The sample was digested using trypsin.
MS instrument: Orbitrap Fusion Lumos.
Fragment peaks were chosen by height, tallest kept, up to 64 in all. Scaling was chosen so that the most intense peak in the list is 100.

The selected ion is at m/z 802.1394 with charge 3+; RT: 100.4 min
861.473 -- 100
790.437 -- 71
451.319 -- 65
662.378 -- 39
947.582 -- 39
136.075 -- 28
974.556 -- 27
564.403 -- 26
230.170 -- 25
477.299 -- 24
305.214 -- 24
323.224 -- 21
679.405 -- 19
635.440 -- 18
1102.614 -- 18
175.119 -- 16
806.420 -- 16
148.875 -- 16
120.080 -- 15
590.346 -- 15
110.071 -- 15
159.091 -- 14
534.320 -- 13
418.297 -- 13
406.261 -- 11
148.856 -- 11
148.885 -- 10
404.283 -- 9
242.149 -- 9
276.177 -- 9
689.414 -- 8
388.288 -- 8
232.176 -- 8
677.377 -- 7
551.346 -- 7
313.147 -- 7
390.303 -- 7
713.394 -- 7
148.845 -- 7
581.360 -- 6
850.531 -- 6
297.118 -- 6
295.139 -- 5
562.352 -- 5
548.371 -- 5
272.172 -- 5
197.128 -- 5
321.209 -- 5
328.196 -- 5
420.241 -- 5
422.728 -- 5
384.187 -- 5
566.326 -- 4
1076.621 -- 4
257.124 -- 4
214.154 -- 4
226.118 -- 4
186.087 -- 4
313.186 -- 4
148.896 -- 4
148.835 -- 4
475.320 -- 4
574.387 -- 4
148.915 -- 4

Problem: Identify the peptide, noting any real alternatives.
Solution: [TMTpro]-TAGQQALQILEPSQALK[TMTpro] (99%)

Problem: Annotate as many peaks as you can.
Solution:
451.319 y1
564.403 y2
635.440 y3
850.531 y5
947.582 y6
1076.621 y7
406.261 b1
477.299 b2
534.320 b3
662.378 b4
790.437 b5
861.473 b6
974.556 b7
1102.614 b8
186.087 internal GQ
214.154 internal LQ-CO
242.149 internal LQ
257.124 internal QQ
313.186 internal QAL
384.187 internal PSQA
305.214 intact tag

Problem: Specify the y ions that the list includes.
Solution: y1, y2, y3, y5, y6 and y7.

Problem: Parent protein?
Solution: DNA polymerase kappa (Polk, Q9QUG2), residues 586 to 602.

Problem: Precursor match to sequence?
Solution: Referenced to the computed m/z of 802.1400, the error is -0.8 ppm.

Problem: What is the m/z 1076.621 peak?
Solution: Peak m/z 1076.621 -> y7: the last 7 residues (EPSQALK), charge 1+.